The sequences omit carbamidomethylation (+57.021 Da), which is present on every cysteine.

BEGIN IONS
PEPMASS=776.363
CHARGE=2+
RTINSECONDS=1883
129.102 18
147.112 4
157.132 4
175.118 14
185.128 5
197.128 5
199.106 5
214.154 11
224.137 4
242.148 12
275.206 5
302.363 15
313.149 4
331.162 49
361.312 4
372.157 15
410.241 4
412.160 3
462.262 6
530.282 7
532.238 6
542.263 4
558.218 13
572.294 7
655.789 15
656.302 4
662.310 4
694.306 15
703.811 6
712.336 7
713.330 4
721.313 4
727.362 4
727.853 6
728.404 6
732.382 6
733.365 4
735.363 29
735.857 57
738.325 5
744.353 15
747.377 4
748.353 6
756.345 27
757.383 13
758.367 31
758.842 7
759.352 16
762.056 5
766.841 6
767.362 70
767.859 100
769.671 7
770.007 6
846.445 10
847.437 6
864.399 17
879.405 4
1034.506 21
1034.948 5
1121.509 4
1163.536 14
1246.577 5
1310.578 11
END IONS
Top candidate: QLM[Oxidation]EGLEYCHKK, 0.90
Calculated monoisotopic mass: 1550.7221 Da
Intensity explained: 48%
Backbone bonds with an ion: 9 of 11
Taxon: Homo sapiens
Neutral mass: 1550.711 Da
Stretches of unproven order: G5-L6, C9-H10
Explained peaks:
m/z 129.102: y1-H2O
m/z 147.112: y1
m/z 214.154: a2
m/z 224.137: b2-H2O
m/z 242.148: b2
m/z 275.206: y2
m/z 372.157: b3-NH3
m/z 558.218: b5-NH3
m/z 572.294: y4
m/z 655.789: y10(2+)
m/z 694.306: b11-H2O(2+)
m/z 712.336: y11(2+)
m/z 735.363: y5
m/z 767.362: p-H2O(2+)
m/z 767.859: p-H2O(2+)+i
m/z 864.399: y6
m/z 1034.506: y8
m/z 1163.536: y9
m/z 1246.577: y10-CH4SO
m/z 1310.578: y10

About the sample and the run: The biological material was derived from Homo sapiens. BT-474 cell lysates digested; full proteome fractionated by hydrophilic strong anion exchange (24 fractions) and phosphopeptides enriched and fractionated (4 fractions); LC-MS/MS on a Q Exactive. Recorded for this sample: material: cultured breast cancer cells. Protease for the digest: trypsin. Fragmentation = HCD.